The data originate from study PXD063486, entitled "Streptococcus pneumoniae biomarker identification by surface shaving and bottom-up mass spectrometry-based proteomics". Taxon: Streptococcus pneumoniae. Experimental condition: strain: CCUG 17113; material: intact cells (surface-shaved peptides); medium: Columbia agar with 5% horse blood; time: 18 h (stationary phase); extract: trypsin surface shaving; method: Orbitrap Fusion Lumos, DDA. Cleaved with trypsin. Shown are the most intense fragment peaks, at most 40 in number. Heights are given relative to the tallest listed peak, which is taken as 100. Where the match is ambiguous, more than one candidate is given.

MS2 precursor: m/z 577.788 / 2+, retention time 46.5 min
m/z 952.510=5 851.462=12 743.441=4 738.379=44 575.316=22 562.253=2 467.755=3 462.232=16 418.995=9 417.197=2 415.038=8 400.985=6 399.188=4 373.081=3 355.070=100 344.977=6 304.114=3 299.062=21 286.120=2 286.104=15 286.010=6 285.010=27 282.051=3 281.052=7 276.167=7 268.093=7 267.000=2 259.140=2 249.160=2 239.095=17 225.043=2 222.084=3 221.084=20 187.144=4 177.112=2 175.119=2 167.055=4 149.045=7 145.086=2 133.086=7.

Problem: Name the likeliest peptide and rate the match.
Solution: DSTLYLGETR
Probability: 99%
Other contenders: none close

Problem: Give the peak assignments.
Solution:
738.379,y6
575.316,y5
462.232,y4
286.104,b3-H2O
851.462,y7
276.167,y2
952.510,y8
399.188,b4-H2O
304.114,b3
467.755,y8-H2O^2
562.253,b5-H2O
417.197,b4
259.140,y2-NH3
175.119,y1

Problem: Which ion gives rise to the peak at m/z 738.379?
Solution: The peak at m/z 738.379 belongs to y6, i.e. the last 6 residues (YLGETR), charge 1+.

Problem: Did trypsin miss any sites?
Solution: No, none.

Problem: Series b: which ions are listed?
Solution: b3 and b4.

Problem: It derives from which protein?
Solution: Beta-galactosidase (lacZ, A0A4J2FXI8), residues 2114 to 2123 (other genes whose proteins hold it: 9).